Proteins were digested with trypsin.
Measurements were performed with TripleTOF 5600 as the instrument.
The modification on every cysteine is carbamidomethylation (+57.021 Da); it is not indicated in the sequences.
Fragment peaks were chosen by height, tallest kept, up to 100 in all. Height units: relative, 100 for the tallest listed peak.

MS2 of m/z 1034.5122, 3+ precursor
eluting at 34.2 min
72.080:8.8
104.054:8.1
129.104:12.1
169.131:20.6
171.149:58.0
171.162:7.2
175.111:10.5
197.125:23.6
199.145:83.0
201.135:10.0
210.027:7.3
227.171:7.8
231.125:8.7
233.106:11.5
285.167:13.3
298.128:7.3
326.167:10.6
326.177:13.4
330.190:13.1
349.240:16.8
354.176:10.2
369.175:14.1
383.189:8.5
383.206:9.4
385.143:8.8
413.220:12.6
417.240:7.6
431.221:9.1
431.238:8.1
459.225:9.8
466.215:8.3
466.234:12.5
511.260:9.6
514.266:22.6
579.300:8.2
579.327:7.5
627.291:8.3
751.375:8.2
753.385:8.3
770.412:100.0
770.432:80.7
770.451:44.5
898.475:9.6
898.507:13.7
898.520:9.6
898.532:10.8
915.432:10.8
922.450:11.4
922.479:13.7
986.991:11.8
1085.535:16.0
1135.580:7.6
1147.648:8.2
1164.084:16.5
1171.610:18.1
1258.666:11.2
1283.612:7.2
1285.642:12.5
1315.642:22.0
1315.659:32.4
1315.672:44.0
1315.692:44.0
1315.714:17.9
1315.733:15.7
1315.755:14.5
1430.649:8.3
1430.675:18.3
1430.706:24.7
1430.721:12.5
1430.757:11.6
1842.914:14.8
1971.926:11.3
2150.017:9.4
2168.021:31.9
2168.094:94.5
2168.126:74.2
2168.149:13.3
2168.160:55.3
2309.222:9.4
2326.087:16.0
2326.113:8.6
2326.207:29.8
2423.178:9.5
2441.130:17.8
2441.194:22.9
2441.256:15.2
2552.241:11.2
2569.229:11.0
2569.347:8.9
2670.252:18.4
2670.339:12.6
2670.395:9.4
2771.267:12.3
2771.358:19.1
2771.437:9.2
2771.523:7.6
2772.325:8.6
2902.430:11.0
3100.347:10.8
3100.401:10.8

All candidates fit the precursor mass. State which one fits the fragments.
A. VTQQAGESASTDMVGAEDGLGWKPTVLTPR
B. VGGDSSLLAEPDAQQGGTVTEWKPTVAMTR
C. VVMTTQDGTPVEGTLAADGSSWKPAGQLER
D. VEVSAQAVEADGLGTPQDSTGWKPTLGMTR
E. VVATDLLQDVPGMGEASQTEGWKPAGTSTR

The peptide is VVMTTQDGTPVEGTLAADGSSWKPAGQLER (C).

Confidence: very high
Assigned peaks: [(417.24, "y(3)"), (770.41, "y(7)"), (898.51, "y(8)"), (1171.61, "y(10)"), (1258.67, "y(11)"), (1315.67, "y(12)"), (1430.71, "y(13)"), (751.38, "y(14)++"), (922.48, "y(18)++"), (986.99, "y(19)++"), (1135.58, "y(22)++"), (1164.08, "y(23)++"), (1285.64, "y(25)++"), (2772.33, "y(27)"), (199.15, "b(2)"), (330.19, "b(3)"), (431.24, "b(4)"), (1315.64, "b(13)"), (753.39, "y(7)-NH3"), (2552.24, "y(25)-H2O"), (413.22, "b(4)-H2O"), (514.27, "b(5)-H2O"), (915.43, "b(9)-H2O"), (171.15, "a(2)"), (354.18, "internal PAGQ"), (72.08, "immonium V"), (104.05, "immonium M")]